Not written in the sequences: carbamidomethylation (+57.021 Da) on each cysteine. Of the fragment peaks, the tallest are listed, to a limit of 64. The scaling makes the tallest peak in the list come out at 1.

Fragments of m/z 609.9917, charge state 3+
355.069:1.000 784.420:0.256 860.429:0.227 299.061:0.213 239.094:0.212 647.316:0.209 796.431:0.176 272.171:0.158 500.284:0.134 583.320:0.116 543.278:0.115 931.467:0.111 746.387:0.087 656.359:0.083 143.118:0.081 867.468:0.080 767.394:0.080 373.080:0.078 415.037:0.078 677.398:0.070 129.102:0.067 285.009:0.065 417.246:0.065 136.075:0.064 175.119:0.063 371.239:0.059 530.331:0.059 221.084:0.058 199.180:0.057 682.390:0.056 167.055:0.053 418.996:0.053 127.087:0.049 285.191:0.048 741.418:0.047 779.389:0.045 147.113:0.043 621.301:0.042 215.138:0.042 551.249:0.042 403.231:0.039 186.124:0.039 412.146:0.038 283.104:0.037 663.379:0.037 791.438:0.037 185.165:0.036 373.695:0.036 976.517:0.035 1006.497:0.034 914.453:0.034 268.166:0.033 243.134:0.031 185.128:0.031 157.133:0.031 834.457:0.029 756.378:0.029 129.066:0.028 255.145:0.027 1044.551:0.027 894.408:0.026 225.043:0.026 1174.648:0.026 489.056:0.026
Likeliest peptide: LK(carb)EELQLANVM(ox)EVPR (80%) or (carb)-LKEELQLANVM(ox)EVPR (10%)
The fragments leave the site open.
Observed mass: 1826.953 Da
Peaks accounted for for the first candidate:
ion	m/z
b6	784.420
y7	860.429
y5	647.316
y7-CH4SO	796.431
y2	272.171
y4	500.284
y5-CH4SO	583.320
b4	543.278
y8	931.467
y6	746.387
b5	656.359
y8-CH4SO	867.468
b6-NH3	767.394
y1	175.119
y3	371.239
y6-CH4SO	682.390
b2	285.191
y3 2+	186.124
y6 2+	373.695
b2-NH3	268.166
y2-NH3	255.145
y9	1044.551

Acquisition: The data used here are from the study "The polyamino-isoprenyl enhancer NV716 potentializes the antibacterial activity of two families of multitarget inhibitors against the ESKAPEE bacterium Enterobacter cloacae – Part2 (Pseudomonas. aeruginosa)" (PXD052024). The biological material was derived from Pseudomonas aeruginosa BWHPSA046. The sample: strain: PAO1; material: total cell lysate; extract: streptavidin enrichment of desthiobiotin-clicked proteins. Peptides were produced with trypsin as the protease. Tandem mass spectra were obtained on Q Exactive Plus. Charge deconvolution was applied to those fragments whose charge was readable.